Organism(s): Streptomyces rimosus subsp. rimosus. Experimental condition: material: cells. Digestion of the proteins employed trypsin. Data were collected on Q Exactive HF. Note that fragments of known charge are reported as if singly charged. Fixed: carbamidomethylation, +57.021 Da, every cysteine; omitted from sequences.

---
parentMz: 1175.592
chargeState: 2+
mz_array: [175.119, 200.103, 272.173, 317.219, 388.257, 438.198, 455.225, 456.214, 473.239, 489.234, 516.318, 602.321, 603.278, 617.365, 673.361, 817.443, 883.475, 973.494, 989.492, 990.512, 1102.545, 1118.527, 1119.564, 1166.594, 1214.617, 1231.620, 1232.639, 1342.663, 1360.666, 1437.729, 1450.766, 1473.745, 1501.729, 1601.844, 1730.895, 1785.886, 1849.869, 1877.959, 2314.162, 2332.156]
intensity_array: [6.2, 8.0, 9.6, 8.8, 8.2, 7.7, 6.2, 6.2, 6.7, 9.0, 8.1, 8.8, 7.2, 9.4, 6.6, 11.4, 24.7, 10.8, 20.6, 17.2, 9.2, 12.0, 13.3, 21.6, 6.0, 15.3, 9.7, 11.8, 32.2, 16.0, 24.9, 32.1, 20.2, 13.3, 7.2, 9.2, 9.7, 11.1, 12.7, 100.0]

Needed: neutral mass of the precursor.
The calculation (m/z − 1.00728) × 2 returns 2349.169 Da.

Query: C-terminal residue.
Lysine, written K.

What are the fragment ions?
317.219 (y3+), 388.257 (y4+), 516.318 (y6+), 617.365 (y7+), 817.443 (y9+), 989.492 (y11+), 1118.527 (y12+), 1231.620 (y13+), 1360.666 (y14+), 1473.745 (y15+), 1601.844 (y16+), 1730.895 (y17+), 1877.959 (y18+), 200.103 (b2+), 473.239 (b5+), 1119.564 (b10+), 1232.639 (b11+), 1102.545 (b22++), 1342.663 (y14-H2O+), 455.225 (b5-H2O+), 456.214 (b5-NH3+), 603.278 (b6-NH3+), 973.494 (b9-NH3+), 1166.594 (prec-H2O++)

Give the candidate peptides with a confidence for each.
QASSVFEKLELEGDEATGAAAVK
Conf.: very high

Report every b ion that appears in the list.
b2, b5, b10, b11 and b22.